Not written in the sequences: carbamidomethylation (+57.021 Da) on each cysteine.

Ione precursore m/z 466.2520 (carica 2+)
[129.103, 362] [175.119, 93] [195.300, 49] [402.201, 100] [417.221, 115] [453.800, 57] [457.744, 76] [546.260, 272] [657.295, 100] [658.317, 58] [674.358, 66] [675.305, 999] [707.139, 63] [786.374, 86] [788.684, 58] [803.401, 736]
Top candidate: KKEEQNR (near certain)
PTMs: none | Elemental formula: C37H66N14O14 | Theoretical neutral mass: 930.4883 Da | Intensity explained: 76% | Cleavages seen: 5 of 6 | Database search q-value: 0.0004
Fragment assignments: y5 = 675.31; y6 = 803.40; y4 = 546.26; y3 = 417.22; y5-H2O = 657.30; y6++ = 402.20; y1 = 175.12; y6-NH3 = 786.37

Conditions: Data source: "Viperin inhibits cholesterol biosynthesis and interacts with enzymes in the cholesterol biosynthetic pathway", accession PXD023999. Organism of origin: Homo sapiens. Conditions of this sample: strain: HEK293T; material: cells; genotype: 3x-FLAG-viperin overexpression; treatment: anti-FLAG pull-down; extract: anti-FLAG immunoprecipitation. Protein cleavage by trypsin. Which instrument and fragmentation? Orbitrap Fusion and HCD.